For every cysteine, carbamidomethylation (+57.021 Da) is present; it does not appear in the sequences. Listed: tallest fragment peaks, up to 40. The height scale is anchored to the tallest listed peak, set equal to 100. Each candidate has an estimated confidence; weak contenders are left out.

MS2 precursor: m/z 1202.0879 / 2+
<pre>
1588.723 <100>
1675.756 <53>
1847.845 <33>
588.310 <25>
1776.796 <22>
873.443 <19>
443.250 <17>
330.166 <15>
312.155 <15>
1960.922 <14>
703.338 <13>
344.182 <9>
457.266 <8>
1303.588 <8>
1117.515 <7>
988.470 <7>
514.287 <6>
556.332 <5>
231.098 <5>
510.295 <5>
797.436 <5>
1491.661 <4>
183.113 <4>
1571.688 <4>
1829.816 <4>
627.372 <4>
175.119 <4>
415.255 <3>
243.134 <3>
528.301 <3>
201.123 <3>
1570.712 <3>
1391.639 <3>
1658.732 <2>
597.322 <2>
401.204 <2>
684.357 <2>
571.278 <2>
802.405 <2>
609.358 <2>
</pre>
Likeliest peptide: VTEILATSPTSWEDAVDNGLER [0.99]
Mods: none | Molecular formula: C103H163N27O39 | Precursor mass error: +0.5 ppm | Share of listed intensity explained: 95% | Bond coverage: 16 of 21 | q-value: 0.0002 | Species: Nitrososphaera viennensis
Peak assignments:
<pre>
1588.723 <100> "y14+"
1675.756 <53> "y15+"
1847.845 <33> "y17+"
588.310 <25> "y5+"
1776.796 <22> "y16+"
873.443 <19> "y8+"
443.250 <17> "b4+"
330.166 <15> "b3+"
312.155 <15> "b3-H2O+"
1960.922 <14> "y18+"
703.338 <13> "y6+"
344.182 <9> "int. TEI"
457.266 <8> "int. TEIL"
1303.588 <8> "y11+"
1117.515 <7> "y10+"
988.470 <7> "y9+"
514.287 <6> "?"
556.332 <5> "b5+"
231.098 <5> "int. TE"
510.295 <5> "?"
797.436 <5> "b8-H2O+"
1491.661 <4> "y13+"
183.113 <4> "b2-H2O+"
1571.688 <4> "y14-NH3+"
1829.816 <4> "y17-H2O+"
627.372 <4> "b6+"
175.119 <4> "y1+"
415.255 <3> "a4+"
243.134 <3> "int. EI"
528.301 <3> "?"
201.123 <3> "b2+"
1570.712 <3> "y14-H2O+"
1391.639 <3> "?"
1658.732 <2> "y15-NH3+"
597.322 <2> "?"
401.204 <2> "?"
684.357 <2> "?"
571.278 <2> "y5-NH3+"
802.405 <2> "y7+"
609.358 <2> "b6-H2O+"
</pre>

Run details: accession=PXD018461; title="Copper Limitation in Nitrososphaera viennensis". The sample derives from Nitrososphaera viennensis EN76. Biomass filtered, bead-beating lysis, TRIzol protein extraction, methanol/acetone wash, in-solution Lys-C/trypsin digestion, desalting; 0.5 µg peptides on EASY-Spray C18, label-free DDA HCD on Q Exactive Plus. Sample details: strain: EN76; material: cells; treatment: copper limitation (TETA chelator); time: 13 days; extract: TRIzol protein extract. Digestion of the proteins employed trypsin. Tandem mass spectra were obtained on Q Exactive Plus. Fragment peaks have been charge-reduced to 1+ wherever their charge could be determined.